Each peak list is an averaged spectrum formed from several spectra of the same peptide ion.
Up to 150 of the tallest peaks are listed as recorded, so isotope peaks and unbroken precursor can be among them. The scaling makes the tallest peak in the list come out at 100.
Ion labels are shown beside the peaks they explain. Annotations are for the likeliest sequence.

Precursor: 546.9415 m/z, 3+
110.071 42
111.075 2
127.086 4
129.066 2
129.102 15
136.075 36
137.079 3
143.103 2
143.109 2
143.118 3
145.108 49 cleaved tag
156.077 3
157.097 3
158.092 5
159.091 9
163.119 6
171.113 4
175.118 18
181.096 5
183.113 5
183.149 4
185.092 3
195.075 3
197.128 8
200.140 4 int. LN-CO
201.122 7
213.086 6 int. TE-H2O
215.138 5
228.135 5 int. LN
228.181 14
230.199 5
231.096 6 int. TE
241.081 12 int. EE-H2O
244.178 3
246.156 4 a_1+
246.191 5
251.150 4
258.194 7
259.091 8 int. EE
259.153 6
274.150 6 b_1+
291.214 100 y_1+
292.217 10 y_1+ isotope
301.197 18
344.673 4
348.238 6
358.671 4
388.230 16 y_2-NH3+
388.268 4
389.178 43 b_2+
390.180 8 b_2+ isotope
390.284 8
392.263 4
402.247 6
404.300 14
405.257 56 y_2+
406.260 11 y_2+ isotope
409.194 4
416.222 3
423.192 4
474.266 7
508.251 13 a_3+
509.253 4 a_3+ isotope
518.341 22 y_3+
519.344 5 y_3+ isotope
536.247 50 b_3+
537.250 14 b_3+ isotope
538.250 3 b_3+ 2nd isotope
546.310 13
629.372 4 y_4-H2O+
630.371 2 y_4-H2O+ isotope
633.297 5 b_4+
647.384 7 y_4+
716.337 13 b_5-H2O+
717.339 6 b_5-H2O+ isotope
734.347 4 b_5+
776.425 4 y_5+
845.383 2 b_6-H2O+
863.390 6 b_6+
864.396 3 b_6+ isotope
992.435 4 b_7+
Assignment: (itraq4)-EDFPTEEELNK(itraq4) (confidence 99%)
Formula: C66[13C]6H111N15[15N]2O26; Theoretical neutral mass: 1637.8028 Da; Matched intensity: 60%; Residues the ladder does not order: none

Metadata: The specimen is from Plasmodium falciparum. How were the ions fragmented? By HCD.